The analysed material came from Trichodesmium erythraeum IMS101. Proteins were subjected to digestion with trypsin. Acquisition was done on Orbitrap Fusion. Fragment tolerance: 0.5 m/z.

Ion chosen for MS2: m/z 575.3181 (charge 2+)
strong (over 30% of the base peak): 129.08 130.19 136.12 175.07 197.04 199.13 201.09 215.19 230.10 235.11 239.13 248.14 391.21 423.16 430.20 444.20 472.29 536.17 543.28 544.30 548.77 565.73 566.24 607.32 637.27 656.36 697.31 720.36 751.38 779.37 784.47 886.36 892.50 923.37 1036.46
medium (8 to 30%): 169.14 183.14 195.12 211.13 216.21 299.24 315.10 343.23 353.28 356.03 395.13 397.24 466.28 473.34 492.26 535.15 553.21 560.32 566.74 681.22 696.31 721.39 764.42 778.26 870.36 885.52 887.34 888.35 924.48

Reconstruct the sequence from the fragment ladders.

Precursor: m/z 575.3181; charge: 2+; neutral mass: 1148.622 Da.

y series, read from the C-terminus, beginning at water plus a proton (19.018):
y1 175.07: +156.05 = R
y3 423.16: +248.09 = a gap that may be F + T, or M(+15.99) + T (this step gives no order)
y4 536.17: +113.01 = L/I
y5 607.32: +71.15 = A
y6 720.36: +113.04 = L/I
y? 1036.46: +316.10 = a gap that may be C(+57.02) + R (this step gives no order)
From the last y ion to the whole peptide (MH+): 113.17 = L/I

Beginning at a proton (1.007), read the b ions from the N-terminus:
b2 201.09: +200.08 = a gap that may be A + E, or L/I + S, or T + V (this step gives no order)
b4 430.20: +229.11 = a gap that may be D + N, or K/Q + T (this step gives no order)
b5 543.28: +113.08 = L/I

b 201.09 plus y 1036.46 differs from the neutral mass plus two protons by 86.91 = S

Putting the steps together: LS[229.11 Da]LAL[248.09 Da]R. This is not a full sequence. Any L could be I.

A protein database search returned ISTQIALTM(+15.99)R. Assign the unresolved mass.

TQ accounts for the 229.11 gap (calc. 229.106).
TM(+15.99) accounts for the 248.09 gap (calc. 248.083).
Whole peptide: calculated 1148.622 Da, measured 1148.622.

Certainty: 0.99
Ions assigned: 175.07 is y1 +R, 423.16 is y3 +TM(+15.99), 536.17 is y4 +L, 607.32 is y5 +A, 720.36 is y6 +I, 1036.46 is y9 +STQ, 201.09 is b2 +IS, 430.20 is b4 +TQ, 543.28 is b5 +I, 466.28 is y8-H2O++, 183.14 is b2-H2O, 566.24 is parent-H2O++